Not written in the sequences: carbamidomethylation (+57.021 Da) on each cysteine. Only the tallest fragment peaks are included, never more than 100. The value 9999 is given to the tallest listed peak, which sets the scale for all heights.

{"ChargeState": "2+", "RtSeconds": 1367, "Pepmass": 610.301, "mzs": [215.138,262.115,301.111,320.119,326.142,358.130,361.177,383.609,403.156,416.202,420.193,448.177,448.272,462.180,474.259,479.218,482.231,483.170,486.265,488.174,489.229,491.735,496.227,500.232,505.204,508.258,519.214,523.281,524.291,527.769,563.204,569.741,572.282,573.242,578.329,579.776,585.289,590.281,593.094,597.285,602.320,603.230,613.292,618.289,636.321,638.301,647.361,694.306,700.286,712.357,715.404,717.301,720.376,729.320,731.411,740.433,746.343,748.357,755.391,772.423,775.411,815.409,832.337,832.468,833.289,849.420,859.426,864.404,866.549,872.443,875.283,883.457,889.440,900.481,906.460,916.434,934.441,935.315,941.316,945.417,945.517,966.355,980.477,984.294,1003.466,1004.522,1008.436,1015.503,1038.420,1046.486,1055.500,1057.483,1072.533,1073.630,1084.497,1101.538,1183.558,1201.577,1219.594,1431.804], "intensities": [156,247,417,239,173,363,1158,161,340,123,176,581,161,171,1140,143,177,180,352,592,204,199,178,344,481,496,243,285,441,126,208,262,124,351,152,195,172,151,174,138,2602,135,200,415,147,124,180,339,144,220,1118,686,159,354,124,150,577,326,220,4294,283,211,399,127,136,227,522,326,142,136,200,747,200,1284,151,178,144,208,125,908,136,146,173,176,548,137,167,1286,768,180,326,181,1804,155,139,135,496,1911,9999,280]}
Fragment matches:
mz,ion
361.177,y3+
474.259,y4+
602.320,y5+
715.404,y6+
772.423,y7+
900.481,y8+
1015.503,y9+
508.258,y9++
1072.533,y10+
320.119,b3+
448.177,b4+
505.204,b5+
618.289,b6+
746.343,b7+
859.426,b8+
916.434,b9+
585.289,y5-NH3+
755.391,y7-NH3+
883.457,y8-NH3+
1055.500,y10-NH3+
527.769,y10-H2O++
488.174,b5-NH3+
729.320,b7-NH3+
1219.594,prec+
301.111,int(GDQ)
358.130,int(GDQG)
First choice: FGDQGLQLGER (confidence 0.99)
Theoretical neutral mass: 1218.5993 Da
Matched intensity: 63%
Protein: Reverse transcriptase domain-containing protein (PDIGIT_LOCUS14231, A0A9W4XRL1)
Species: Periconia digitata

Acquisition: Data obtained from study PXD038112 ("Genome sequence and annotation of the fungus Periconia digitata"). Derived from Periconia digitata. Sample details: strain: Y3 (CNCM I-4278); material: mycelium. The digesting enzyme was trypsin. The instrument was timsTOF Pro.